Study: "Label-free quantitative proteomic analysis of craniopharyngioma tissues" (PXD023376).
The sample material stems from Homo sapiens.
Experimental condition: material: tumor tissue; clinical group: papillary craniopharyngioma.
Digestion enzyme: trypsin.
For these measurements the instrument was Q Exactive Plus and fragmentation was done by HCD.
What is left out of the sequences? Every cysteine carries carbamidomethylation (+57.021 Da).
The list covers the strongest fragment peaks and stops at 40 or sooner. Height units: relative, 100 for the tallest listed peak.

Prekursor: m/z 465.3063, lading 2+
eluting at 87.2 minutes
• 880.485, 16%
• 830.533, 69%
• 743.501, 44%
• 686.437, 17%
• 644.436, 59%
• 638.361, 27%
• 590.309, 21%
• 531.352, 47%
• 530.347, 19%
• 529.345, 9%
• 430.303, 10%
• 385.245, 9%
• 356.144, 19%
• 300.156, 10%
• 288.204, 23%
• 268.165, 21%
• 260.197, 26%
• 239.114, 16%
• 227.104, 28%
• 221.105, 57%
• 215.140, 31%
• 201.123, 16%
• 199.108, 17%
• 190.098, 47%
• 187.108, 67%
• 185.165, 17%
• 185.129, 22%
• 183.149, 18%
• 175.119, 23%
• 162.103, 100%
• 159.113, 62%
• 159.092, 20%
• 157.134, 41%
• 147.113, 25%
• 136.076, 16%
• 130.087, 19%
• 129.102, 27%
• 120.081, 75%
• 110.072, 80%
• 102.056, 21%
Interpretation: VSVLTGIIK (prob. 0.99)
Calculated mass: 928.5957 Da
Matched intensity: 38%
Source protein: Vacuolar protein sorting-associated protein 51 homolog (VPS51, Q9UID3)
Protein positions: 697-705
Species: Homo sapiens
Neutral mass: 928.598 Da
Order taken from the database: G6-I7
Fragment matches:
  129.102 y1-H2O
  130.087 y1-NH3
  147.113 y1
  159.113 a2
  187.108 b2
  260.197 y2
  268.165 b3-H2O
  385.245 int LTGI
  430.303 y4
  531.352 y5
  644.436 y6
  743.501 y7
  830.533 y8